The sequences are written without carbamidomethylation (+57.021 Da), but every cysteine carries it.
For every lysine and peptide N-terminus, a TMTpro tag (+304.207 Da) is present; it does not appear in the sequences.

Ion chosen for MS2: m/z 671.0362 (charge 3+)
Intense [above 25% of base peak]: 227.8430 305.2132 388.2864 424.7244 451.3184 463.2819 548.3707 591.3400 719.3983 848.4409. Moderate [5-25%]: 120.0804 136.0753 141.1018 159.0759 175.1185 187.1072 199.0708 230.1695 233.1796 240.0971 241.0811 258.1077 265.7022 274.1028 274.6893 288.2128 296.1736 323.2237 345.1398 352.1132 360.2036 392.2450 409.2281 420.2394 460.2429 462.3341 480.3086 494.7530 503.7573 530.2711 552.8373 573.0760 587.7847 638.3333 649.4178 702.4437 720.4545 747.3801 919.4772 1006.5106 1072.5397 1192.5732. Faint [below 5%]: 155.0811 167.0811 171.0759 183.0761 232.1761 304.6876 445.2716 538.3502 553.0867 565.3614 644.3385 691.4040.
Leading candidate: SAQQEASADVATPK
Match confidence: 99%
Modified residues: only the fixed ones
Elemental formula: C73[13C]14H145N19[15N]4O30
Calculated monoisotopic mass: 2010.0879 Da
Precursor mass error: -0.6 ppm
Intensity explained: 57%
Backbone bonds with an ion: 12 of 13
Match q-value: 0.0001
From protein: Protein ELYS (AHCTF1, Q8WYP5)
Observed mass: 2010.087 Da
Fragment annotation:
159.0759 internal-AS
240.0971 internal-QE-H2O
258.1077 internal-QE
274.1028 internal-SAD
274.6893 y2^2+
305.2132 intact tag
345.1398 internal-ASAD
392.2450 b1
445.2716 b2-H2O
451.3184 y1
463.2819 b2
548.3707 y2
591.3400 b3
638.3333 y10-NH3^2+
649.4178 y3
691.4040 a4
702.4437 y4-H2O
719.3983 b4
720.4545 y4
848.4409 b5
919.4772 b6
1006.5106 b7
1192.5732 b9

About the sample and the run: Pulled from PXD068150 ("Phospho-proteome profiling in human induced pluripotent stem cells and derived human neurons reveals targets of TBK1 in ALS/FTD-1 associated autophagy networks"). The analysed material came from Homo sapiens. Sample details: method: TMTpro 18-plex, Orbitrap HCD MS2. Protein cleavage by trypsin. Note that fragmentation was by HCD.